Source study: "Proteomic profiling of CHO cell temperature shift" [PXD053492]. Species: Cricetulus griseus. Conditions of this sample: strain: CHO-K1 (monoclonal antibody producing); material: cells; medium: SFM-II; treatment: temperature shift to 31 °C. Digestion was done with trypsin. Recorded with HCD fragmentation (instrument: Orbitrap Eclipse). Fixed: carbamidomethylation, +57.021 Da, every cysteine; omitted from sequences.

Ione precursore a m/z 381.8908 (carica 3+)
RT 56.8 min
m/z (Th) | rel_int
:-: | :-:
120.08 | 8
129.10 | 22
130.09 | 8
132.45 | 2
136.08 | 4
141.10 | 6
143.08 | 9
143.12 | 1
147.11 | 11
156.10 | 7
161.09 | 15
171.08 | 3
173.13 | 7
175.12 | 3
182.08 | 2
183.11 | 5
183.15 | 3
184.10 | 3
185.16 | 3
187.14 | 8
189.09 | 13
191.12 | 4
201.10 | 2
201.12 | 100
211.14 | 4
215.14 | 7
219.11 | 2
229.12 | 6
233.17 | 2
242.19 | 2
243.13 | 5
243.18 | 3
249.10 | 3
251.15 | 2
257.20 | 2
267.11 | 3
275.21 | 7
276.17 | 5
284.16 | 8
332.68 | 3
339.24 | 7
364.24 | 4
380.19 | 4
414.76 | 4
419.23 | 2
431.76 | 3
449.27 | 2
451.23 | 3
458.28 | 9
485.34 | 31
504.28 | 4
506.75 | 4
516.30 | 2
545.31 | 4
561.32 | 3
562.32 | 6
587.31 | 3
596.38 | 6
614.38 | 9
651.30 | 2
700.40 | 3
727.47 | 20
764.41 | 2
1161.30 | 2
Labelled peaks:
147.11  y1 +K
275.21  y2 +K
485.34  y4 +PL
243.18  y4^2+
614.38  y5 +E
727.47  y6 +L
364.24  y6^2+
414.76  y7^2+ +T
458.28  y8^2+ +S
229.12  b2 +DI
129.10  y1-18
130.09  y1-17
257.20  y2-18
596.38  y5-18
449.27  y8-18^2+
201.12  a2
161.09  ST-28 internal
171.08  ST-18 internal
183.15  PL-28 internal
187.14  TL-28 internal
189.09  ST internal
211.14  PL internal
215.14  TL internal
242.19  LK internal
243.13  LE internal
339.24  PLK internal
Plausible peptides:
  DISTLEPLKK [0.50]
  DLSTIEPLKK [0.50]
The I/L forms fit the peaks equally well.